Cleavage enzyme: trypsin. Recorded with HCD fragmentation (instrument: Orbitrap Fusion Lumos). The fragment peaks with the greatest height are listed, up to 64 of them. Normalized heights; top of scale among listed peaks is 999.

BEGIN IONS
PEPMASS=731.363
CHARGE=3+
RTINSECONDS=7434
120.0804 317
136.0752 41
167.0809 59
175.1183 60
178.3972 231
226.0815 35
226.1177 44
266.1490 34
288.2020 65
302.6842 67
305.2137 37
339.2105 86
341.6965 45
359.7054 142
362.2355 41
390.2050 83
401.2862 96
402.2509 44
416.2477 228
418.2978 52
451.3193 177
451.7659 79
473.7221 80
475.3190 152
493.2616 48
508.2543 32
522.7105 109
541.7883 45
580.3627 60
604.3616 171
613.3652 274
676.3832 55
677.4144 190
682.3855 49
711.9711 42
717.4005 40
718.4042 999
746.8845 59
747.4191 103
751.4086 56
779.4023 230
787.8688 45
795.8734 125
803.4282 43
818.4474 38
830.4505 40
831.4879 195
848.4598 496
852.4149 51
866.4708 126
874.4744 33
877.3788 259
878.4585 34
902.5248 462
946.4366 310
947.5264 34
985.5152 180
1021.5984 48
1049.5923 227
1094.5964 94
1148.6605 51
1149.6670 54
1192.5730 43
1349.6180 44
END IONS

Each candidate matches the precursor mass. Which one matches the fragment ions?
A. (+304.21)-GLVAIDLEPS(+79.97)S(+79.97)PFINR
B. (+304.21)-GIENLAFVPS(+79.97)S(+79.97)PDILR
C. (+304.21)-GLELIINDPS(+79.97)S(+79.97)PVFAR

(+304.21)-GIENLAFVPS(+79.97)S(+79.97)PDILR, choice B.

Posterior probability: 99%
Peak identities:
718.40,b4
902.52,b6
120.08,imm(F)
946.44,y8-H3PO4
613.37,y5
1049.59,b7
831.49,b5
604.36,b3
475.32,b2
522.71,y8 2+
401.29,y3
473.72,y8-H3PO4 2+
288.20,y2
175.12,y1
1149.67,b8 isotope
1148.66,b8
682.39,y6-H3PO4
1021.60,a7
341.70,y6-H3PO4 2+
1192.57,y10-H3PO4
362.24,b1
305.21,tag ion